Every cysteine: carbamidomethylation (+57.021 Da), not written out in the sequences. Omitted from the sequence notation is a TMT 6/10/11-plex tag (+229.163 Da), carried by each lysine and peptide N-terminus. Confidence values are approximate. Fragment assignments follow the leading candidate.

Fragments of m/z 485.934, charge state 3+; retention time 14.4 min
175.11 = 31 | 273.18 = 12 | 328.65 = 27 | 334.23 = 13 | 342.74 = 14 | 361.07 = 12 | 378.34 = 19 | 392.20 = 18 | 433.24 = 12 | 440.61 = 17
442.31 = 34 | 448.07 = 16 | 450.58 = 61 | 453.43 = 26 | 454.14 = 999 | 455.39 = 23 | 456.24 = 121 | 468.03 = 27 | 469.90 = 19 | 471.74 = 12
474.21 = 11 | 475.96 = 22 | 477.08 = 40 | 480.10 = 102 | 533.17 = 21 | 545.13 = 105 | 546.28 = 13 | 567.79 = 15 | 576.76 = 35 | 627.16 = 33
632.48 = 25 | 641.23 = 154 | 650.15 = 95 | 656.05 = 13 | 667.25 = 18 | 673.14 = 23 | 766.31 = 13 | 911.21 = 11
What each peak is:
- 175.11: y1
- 456.24: b6++
- 480.10: precursor-H2O+++
- 533.17: b8++
- 545.13: y5
- 546.28: y5 13C
- 576.76: b9++
- 641.23: b10++
- 673.14: y6
Possible sequences:
  RPNSVQPGSER: high, 99%
Elemental formula: C57[13C]4H103N20[15N]O20 | Monoisotopic mass: 1454.7793 Da | Cleavages seen: 5 of 10 | Protein: Chondroitin sulfate synthase 2 (Chpf, Q6IQX7) | Protein positions: 61-71

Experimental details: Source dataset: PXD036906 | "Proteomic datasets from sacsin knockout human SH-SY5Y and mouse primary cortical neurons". Material from Mus musculus was analysed. Digestion protease: trypsin. Fragmentation was done with CID. Low-resolution MS/MS; allow 0.5 m/z on fragment masses.